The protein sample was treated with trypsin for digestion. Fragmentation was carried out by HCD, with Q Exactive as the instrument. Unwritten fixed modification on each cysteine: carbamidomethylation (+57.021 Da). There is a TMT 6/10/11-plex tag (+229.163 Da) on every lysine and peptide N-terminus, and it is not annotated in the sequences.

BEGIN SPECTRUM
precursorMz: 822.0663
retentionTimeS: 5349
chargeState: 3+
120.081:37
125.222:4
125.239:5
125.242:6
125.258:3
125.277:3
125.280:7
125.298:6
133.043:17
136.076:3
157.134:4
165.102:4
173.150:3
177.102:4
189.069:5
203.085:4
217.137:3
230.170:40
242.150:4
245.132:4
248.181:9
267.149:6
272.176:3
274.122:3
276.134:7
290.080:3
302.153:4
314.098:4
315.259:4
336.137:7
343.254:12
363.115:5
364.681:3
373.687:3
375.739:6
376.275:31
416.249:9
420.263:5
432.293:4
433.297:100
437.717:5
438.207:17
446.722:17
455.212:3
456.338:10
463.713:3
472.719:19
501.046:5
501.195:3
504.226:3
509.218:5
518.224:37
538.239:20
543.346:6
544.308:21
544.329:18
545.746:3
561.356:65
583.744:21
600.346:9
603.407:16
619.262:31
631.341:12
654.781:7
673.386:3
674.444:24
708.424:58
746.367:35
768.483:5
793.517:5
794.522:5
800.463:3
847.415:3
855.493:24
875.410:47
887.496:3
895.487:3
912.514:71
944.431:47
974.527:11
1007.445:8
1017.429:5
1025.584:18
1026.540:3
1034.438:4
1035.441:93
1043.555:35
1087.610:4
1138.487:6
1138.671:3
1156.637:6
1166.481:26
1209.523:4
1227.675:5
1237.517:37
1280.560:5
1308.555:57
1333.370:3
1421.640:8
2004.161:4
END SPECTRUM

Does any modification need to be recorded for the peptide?
No modification to report.

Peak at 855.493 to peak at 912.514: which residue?
The distance between the peaks is 57.021, which fits the residue mass of glycine (G), 57.021.

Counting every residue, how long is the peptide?
A total of 17 residues.

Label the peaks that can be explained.
y1 376.275
y2 433.297
y3 561.356
y4 708.424
y5 855.493
y6 912.514
y7 1043.555
y8 1156.637
y9 1227.675
b1 416.249
b2 544.308
b3 631.341
b4 746.367
b5 875.410
b6 1035.441
b7 1166.481
b8 1237.517
b9 1308.555
b10 1421.640
y3-H2O 543.346
y3-NH3 544.329
y6-NH3 895.487
b6-H2O 1017.429
a5 847.415
a6 1007.445
a7 1138.487
a8 1209.523
a9 1280.560
internal MG 189.069
internal MA 203.085
internal IM-CO 217.137
internal IM 245.132
internal MAA 274.122
internal FQ 276.134
internal EC 290.080
internal IMG 302.153
internal MGF 336.137
internal CMA 363.115
immonium F 120.081
immonium C(cam) 133.043
cleaved tag 230.170

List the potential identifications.
WQSDECMAAIMGFFQGK
Probability: 99%